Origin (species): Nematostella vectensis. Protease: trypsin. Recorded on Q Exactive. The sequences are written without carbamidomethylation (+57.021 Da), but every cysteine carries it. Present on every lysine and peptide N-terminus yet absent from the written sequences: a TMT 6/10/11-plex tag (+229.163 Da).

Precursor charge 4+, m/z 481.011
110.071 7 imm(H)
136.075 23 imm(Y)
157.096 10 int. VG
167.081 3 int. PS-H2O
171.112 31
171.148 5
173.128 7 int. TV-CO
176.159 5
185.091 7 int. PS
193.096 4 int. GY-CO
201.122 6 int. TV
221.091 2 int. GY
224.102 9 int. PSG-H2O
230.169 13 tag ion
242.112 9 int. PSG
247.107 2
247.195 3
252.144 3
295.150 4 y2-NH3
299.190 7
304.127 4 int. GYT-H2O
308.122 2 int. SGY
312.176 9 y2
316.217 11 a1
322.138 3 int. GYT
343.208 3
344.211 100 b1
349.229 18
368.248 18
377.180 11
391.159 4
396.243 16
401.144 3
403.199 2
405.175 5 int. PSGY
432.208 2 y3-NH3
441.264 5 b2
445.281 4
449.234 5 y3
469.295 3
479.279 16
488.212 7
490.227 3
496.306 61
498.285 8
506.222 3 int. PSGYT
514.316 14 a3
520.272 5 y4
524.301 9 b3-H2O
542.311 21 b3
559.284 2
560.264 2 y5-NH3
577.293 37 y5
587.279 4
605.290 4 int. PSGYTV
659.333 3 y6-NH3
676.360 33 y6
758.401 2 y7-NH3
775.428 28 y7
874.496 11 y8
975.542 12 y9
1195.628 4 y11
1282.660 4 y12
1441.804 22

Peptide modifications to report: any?
No, there is none to report.

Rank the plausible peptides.
1) NPTPSGYTVVVGAHHR (99%)

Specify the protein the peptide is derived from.
Peptidase S1 domain-containing protein (NEMVEDRAFT_v1g105779, A7S5Y0), residues 47 to 62.